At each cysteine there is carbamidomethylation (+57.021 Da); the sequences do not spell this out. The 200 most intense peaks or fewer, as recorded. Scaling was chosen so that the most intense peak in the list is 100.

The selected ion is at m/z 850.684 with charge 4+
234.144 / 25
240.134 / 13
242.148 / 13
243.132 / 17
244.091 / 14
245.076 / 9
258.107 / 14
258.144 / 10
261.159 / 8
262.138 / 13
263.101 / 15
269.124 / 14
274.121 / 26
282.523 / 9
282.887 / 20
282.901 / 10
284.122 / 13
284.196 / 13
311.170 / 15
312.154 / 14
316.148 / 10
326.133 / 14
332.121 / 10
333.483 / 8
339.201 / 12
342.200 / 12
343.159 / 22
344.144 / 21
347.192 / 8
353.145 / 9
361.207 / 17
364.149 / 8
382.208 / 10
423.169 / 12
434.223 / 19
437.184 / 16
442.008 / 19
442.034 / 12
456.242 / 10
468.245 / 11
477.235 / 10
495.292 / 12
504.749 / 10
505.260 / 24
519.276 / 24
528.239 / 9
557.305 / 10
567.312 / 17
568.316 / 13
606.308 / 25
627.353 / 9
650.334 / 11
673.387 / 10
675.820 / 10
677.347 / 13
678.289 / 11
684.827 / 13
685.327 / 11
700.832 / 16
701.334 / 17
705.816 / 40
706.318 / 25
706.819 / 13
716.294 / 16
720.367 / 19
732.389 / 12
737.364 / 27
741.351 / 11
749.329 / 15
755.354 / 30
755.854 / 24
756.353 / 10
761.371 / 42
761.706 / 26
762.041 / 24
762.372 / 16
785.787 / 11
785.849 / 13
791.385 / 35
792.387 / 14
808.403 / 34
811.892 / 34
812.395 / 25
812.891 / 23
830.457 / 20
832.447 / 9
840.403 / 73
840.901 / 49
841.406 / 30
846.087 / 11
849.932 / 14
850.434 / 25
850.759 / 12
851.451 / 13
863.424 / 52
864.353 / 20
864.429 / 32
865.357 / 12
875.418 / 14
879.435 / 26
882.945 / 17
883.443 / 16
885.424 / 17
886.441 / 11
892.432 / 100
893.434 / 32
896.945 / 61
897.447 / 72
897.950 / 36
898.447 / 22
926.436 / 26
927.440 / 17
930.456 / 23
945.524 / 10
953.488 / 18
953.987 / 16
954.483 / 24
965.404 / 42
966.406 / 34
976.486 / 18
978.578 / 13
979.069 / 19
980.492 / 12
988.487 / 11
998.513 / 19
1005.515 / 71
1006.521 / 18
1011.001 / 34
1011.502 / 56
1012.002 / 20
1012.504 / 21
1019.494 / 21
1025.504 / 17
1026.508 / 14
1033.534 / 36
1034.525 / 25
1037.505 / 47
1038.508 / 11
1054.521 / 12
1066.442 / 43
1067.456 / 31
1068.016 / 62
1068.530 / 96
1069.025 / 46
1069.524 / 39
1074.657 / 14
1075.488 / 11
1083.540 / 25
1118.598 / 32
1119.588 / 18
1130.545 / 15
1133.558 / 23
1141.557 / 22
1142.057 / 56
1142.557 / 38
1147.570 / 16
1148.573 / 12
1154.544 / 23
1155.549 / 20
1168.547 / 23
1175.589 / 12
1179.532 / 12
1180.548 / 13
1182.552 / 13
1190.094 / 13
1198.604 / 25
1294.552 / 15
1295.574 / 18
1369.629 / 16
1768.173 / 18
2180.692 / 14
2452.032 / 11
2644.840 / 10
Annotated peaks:
ion	m/z
y(2)	234.144
y(4)	434.223
y(5)	505.260
y(6)	606.308
y(7)	677.347
y(8)	791.385
y(9)	892.432
y(10)	1005.515
y(11)	1118.598
b(2)	243.132
b(7)	885.424
b(8)	998.513
b(11)²⁺	705.816
b(12)²⁺	755.354
b(13)²⁺	811.892
b(14)²⁺	840.403
b(15)²⁺	896.945
b(16)²⁺	953.488
b(17)²⁺	1011.001
b(18)²⁺	1068.016
b(19)²⁺	1141.557
b(19)³⁺	761.371
y(10)-NH3	988.487
b(3)-NH3	382.208
b(8)-H2O	980.492
LGL internal	284.196
LLD internal	342.200
LDN internal	343.159
LLDN internal	456.242
b(11)²⁺ isotope	706.318
b(11)²⁺ 2nd isotope	706.819
b(12)²⁺ isotope	755.854
b(12)²⁺ 2nd isotope	756.353
b(19)³⁺ isotope	761.706
b(19)³⁺ 2nd isotope	762.041
b(19)³⁺ 3rd isotope	762.372
y(8) isotope	792.387
b(13)²⁺ isotope	812.395
b(13)²⁺ 2nd isotope	812.891
b(14)²⁺ isotope	840.901
b(14)²⁺ 2nd isotope	841.406
y(9) isotope	893.434
b(15)²⁺ isotope	897.447
b(15)²⁺ 2nd isotope	897.950
b(15)²⁺ 3rd isotope	898.447
b(16)²⁺ isotope	953.987
b(16)²⁺ 2nd isotope	954.483
y(10) isotope	1006.521
b(17)²⁺ isotope	1011.502
b(17)²⁺ 2nd isotope	1012.002
b(17)²⁺ 3rd isotope	1012.504
b(19)²⁺ isotope	1142.057
b(19)²⁺ 2nd isotope	1142.557
Possible sequences:
1) IERELEDICHDVLGLLDNFLITNATAAESK, very high
Mods: only the fixed ones; Monoisotopic mass: 3398.7028 Da; Cleavages seen: 20 of 29; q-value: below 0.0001; Protein: Tyrosine 3-monooxygenase/tryptophan 5-monooxygenase activation protein beta (YWHAB, A0A671XKB9); Location: 86-115; Organism: Sparus aurata; Precursor neutral mass: 3398.707 Da

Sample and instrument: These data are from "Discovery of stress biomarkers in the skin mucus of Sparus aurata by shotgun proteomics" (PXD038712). The biological source of the sample is Sparus aurata. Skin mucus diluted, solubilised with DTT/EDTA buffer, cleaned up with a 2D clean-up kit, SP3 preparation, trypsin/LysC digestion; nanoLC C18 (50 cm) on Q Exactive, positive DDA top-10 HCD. Recorded for this sample: material: skin mucus; treatment: hypoxia. Digestion enzyme: trypsin. MS used: Q Exactive.